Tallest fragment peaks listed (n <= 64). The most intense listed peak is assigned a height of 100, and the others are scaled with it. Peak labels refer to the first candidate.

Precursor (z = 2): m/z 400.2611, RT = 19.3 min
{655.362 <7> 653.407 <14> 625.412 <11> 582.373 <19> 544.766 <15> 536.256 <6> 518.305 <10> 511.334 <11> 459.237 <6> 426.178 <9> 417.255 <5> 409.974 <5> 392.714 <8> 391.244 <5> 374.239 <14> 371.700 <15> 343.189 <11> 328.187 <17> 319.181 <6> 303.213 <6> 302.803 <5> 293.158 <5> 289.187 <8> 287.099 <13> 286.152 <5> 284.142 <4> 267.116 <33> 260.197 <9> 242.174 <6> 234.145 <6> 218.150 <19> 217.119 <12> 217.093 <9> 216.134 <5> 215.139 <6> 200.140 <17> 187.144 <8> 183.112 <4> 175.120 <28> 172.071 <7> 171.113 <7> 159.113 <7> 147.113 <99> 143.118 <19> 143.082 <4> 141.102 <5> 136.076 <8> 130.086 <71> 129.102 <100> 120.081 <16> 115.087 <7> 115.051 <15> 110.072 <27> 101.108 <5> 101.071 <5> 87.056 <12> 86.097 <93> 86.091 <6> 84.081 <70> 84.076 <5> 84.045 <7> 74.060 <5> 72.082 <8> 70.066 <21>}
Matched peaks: y1 at 147.11, y2 at 218.15, y3 at 289.19, b2 at 143.08, b5 at 511.33, b6 at 582.37, b7 at 653.41, y1-H2O at 129.10, y1-NH3 at 130.09, y2-H2O at 200.14, a2 at 115.09, a7 at 625.41, imm(V) at 72.08, imm(K-NH3) at 84.08, imm(L/I) at 86.10, imm(K) at 101.11
Match: AARLVAAK
Estimated confidence: probable, 95%
Calculated mass: 798.5076 Da
Error: +0.1 ppm
Matched intensity: 54%
Bonds covered: 4 of 7
Protein: U4/U6 small nuclear ribonucleoprotein Prp31 (Prpf31, Q8CCF0)
Residues: 291-298
Taxon: Mus musculus
Order not shown by the fragments: R3-V5

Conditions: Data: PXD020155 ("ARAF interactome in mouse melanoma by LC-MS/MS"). The origin of the sample is Mus musculus. The sample: strain: NRAS-mutated mouse melanoma cells; material: cultured melanoma cells; medium: HAM F-12 with 10% fetal bovine serum; extract: anti-ARAF immunoprecipitation, on-bead tryptic digest. Peptides were produced with trypsin as the protease. Instrument: Q Exactive HF-X (fragmentation by HCD).